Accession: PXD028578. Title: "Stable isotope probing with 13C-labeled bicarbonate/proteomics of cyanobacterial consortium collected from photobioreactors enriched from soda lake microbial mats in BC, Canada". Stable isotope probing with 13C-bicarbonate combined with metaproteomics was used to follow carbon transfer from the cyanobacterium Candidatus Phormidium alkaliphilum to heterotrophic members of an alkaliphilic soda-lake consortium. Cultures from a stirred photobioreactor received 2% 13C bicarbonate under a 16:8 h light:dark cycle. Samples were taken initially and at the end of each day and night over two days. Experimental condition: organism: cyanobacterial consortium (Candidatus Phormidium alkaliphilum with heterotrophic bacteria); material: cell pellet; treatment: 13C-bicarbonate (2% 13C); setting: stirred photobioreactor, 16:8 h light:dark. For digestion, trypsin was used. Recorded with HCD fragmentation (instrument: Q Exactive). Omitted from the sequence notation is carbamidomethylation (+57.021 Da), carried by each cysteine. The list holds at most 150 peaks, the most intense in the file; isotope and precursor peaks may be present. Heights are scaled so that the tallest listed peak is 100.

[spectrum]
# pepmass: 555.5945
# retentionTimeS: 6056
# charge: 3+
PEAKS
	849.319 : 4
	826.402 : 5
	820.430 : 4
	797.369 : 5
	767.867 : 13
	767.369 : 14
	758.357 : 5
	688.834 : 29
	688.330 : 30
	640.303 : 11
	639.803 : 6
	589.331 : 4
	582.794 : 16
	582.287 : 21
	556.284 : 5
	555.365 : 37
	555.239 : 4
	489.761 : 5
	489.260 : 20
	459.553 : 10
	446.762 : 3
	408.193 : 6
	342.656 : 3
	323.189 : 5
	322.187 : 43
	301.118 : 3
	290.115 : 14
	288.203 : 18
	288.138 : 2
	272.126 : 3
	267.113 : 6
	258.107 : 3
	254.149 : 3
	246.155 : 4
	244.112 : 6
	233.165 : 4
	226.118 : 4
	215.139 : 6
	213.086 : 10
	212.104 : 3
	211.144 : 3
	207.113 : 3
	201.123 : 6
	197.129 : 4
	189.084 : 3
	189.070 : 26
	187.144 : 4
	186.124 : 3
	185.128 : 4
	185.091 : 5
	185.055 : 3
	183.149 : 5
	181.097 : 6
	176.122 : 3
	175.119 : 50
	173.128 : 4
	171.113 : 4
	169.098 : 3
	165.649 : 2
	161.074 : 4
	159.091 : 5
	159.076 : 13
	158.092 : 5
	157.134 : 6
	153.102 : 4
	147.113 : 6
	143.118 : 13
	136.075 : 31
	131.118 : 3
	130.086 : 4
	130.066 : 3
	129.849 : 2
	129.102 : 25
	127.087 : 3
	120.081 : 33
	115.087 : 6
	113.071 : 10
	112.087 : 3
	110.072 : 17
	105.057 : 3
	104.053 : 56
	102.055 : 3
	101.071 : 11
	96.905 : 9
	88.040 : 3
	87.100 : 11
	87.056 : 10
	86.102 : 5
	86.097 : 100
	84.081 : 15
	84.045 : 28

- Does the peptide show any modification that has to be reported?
  No reportable modification.

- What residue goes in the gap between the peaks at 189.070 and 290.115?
  The observed gap, 101.045, agrees with the residue mass of threonine (T), 101.048.

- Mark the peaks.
  * 175.119 = y1 +R
* 322.187 = y2 +F
* 226.118 = y3²⁺ +E
* 489.260 = y7²⁺
* 582.287 = y9²⁺ +AD
* 639.803 = y10²⁺ +D
* 688.330 = y11²⁺ +P
* 767.369 = y13²⁺ +GT
* 189.070 = b2 +MG
* 290.115 = b3 +T
* 158.092 = y1-NH3
* 758.357 = y13-H2O²⁺
* 161.074 = a2
* 159.076 = GT internal
* 185.091 = PD-CO internal
* 213.086 = PD internal
* 258.107 = QE internal
* 84.045 = immonium E-H2O
* 86.097 = immonium L/I
* 88.040 = immonium D
* 101.071 = immonium Q
* 102.055 = immonium E
* 104.053 = immonium M
* 112.087 = immonium R-NH3
* 120.081 = immonium F
* 87.100 = immonium L/I isotope
* 105.057 = immonium M isotope
* 176.122 = y1 isotope
* 323.189 = y2 isotope
* 489.761 = y7²⁺ isotope
* 582.794 = y9²⁺ isotope
* 688.834 = y11²⁺ isotope
* 767.867 = y13²⁺ isotope

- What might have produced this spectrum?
  MGTPDADRELQEFR
Estimated confidence: 0.99

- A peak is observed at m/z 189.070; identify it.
  m/z 189.070 is labelled b2, which refers to the first 2 residues (MG), charge 1+.

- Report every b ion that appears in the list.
  b2 and b3.

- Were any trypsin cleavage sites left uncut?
  1 missed: after R8.